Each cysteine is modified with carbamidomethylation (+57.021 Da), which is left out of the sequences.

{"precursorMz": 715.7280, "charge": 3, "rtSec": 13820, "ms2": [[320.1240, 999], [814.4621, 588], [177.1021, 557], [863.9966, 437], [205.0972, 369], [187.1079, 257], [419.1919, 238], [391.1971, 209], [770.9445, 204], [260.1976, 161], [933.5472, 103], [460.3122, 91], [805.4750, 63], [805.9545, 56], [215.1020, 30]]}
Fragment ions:
260.1976 y2
460.3122 y4
770.9445 y14^2
814.4621 y15^2
863.9966 y16^2
205.0972 b2
320.1240 b3
419.1919 b4
805.9545 y15-NH3^2
177.1021 a2
391.1971 a4
187.1079 int. VS
215.1020 int. DV
Likeliest peptide: GFDVVSGGTQNHLFLLSLIK [fairly confident]
Modified residues: none | Monoisotopic mass: 2144.1630 Da | Explained intensity: 96% | Cleavages seen: 7 of 19 | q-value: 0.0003 | Protein: Serine hydroxymethyltransferase 2 (glyA2, Q88Q27) | Position in protein: 305-324 | Species: Pseudomonas putida | Measured neutral mass: 2144.162 Da | Order taken from the database: G1-F2, G7-L16, S17-L18, I19-K20

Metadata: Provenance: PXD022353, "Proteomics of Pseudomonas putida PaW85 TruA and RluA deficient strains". The biological material was derived from Pseudomonas putida KT2440. The sample: strain: PaW85 (KT2440 isogenic); material: whole cells; genotype: truA deletion; medium: M9 glucose + casamino acids; time: mid-log phase. The enzyme used for digestion was trypsin. Which instrument? LTQ Orbitrap XL.